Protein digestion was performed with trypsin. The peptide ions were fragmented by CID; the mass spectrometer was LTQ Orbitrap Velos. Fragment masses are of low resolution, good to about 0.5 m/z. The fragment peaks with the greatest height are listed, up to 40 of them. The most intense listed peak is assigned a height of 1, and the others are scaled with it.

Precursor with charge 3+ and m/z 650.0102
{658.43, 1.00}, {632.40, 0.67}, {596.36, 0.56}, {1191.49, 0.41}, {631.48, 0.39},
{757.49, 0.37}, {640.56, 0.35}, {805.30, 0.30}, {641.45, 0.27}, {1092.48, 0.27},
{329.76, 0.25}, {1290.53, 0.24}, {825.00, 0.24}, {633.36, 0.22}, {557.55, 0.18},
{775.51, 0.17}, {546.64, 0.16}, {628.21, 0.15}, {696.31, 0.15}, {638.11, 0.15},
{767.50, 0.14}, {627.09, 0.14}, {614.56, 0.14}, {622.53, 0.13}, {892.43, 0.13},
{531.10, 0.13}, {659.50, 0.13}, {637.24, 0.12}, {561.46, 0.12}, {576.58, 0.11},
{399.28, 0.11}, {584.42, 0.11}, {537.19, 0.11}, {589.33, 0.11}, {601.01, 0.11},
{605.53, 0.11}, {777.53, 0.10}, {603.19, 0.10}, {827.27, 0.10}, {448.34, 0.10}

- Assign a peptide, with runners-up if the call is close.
  1. IWVFSGDTDAVVPLTATR [0.99]

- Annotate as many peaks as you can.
  448.34 y(4), 561.46 y(5), 658.43 y(6), 329.76 y(6)(2+), 757.49 y(7), 775.51 y(15)(2+), 825.00 y(16)(2+), 399.28 b(3), 805.30 b(7), 1092.48 b(10), 1191.49 b(11), 596.36 b(11)(2+), 1290.53 b(12), 659.50 y(6) isotope

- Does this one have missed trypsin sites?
  Zero missed sites.